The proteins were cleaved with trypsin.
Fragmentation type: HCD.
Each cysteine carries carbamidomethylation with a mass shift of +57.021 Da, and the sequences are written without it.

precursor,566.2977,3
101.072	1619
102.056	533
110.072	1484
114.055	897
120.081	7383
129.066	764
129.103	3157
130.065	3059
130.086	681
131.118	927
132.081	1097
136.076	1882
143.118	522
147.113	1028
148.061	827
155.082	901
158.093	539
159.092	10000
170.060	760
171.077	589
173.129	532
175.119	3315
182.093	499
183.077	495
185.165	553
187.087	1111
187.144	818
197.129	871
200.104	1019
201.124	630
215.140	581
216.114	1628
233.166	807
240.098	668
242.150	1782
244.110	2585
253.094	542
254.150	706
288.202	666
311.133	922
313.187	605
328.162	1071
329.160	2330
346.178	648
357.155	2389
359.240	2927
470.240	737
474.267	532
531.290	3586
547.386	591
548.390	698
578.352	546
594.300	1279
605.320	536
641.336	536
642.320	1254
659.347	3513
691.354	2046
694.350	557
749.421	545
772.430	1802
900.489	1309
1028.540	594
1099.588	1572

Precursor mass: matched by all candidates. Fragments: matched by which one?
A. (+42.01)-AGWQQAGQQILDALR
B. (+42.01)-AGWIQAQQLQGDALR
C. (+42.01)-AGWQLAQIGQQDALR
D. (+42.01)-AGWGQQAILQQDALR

B - (+42.01)-AGWIQAQQLQGDALR. Matching the b and y ions to the spectrum gives 7 for A, 14 for B, 10 for C and 7 for D.

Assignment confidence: 99%
Ions assigned: 159.09 imm. W | 531.29 y5 | 659.35 y6 | 175.12 y1 | 359.24 y3 | 244.11 int GW | 357.16 b3 | 329.16 a3 | 772.43 y7 | 242.15 int IQ | 216.11 int GW-CO | 101.07 imm. Q | 1099.59 y10 | 900.49 y8 | 642.32 y6-NH3 | 328.16 int QAQ | 200.10 int QA | 114.06 b1 | 470.24 b4 | 288.20 y2 | 313.19 int IQA | 1028.54 y9 | 171.08 b2 | 158.09 y1-NH3 | 605.32 y11-H2O^2 | 641.34 y6-H2O | 474.27 y4